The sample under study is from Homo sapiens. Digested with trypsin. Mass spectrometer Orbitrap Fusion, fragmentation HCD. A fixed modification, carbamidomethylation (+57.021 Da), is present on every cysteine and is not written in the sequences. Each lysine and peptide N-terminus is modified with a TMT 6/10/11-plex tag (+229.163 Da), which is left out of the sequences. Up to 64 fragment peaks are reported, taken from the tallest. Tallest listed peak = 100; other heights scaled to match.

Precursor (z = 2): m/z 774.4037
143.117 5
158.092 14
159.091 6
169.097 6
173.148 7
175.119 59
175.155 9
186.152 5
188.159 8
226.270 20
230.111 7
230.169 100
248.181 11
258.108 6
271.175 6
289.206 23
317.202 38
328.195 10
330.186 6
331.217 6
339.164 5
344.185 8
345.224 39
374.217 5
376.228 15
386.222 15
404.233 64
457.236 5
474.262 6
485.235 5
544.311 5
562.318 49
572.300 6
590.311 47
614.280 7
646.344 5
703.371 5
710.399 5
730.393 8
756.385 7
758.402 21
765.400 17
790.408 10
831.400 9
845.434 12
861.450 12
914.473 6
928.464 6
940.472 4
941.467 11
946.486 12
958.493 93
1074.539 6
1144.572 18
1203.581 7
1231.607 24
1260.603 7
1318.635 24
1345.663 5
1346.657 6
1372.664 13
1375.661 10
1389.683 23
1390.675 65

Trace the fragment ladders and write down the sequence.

The precursor has m/z 774.4037 and charge 2+, which gives a neutral mass of 1546.793 Da.

The y-ion series, read from the C-terminus, with a start of 19.018 (water plus a proton):
y1 175.119: +156.101 = R
y3 345.224: +170.105 = possibly A + V, or G + L/I
y4 474.262: +129.038 = E
y6 703.371: +229.109 = possibly Q + T
y7 790.408: +87.037 = S
y9 958.493: +168.085 = possibly A + P
y10 1144.572: +186.079 = W
y11 1231.607: +87.035 = S
Difference between MH+ and the last y ion: 316.19 = S with the terminal +229.16

b ions read from the N-terminal end; the starting point is a proton (1.007):
b1 317.202: +316.195 = S with the terminal +229.16
b2 404.233: +87.031 = S
b3 590.311: +186.078 = W
b5 758.402: +168.091 = possibly A + P
b6 845.434: +87.032 = S
b7 946.486: +101.052 = T
b8 1074.539: +128.053 = Q
b9 1203.581: +129.042 = E
b10 1260.603: +57.022 = G
The whole peptide (MH+ - H2O) lies 269.19 above the last b ion, matching possibly L/I + R

Across the two ladders, b 1260.603 to the complement of y 175.119: 113.09 = L/I

Sequence with mass gaps: SSW[gap 168.091]STQEGLR. L stands for leucine or isoleucine, which have the same mass.

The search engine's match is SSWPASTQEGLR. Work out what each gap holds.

Gap 168.091 -> PA (168.090)
Whole peptide: calculated 1546.794 Da, measured 1546.793.

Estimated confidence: almost certain
Peaks accounted for: 175.119: y1, 345.224: y3, 474.262: y4, 703.371: y6, 790.408: y7, 958.493: y9, 1144.572: y10, 1231.607: y11, 317.202: b1, 404.233: b2, 590.311: b3, 758.402: b5, 845.434: b6, 946.486: b7, 1074.539: b8, 1203.581: b9, 1260.603: b10, 158.092: y1-NH3, 271.175: y2-NH3, 328.195: y3-NH3, 457.236: y4-NH3, 941.467: y9-NH3, 386.222: b2-H2O, 572.300: b3-H2O, 928.464: b7-H2O, 289.206: a1, 562.318: a3, 765.400: p-H2O^2+, 169.097: int. PA, 230.111: int. TQ, 258.108: int. QE, 485.235: int. PASTQ, 614.280: int. PASTQE, 159.091: imm(W), 230.169: tag ion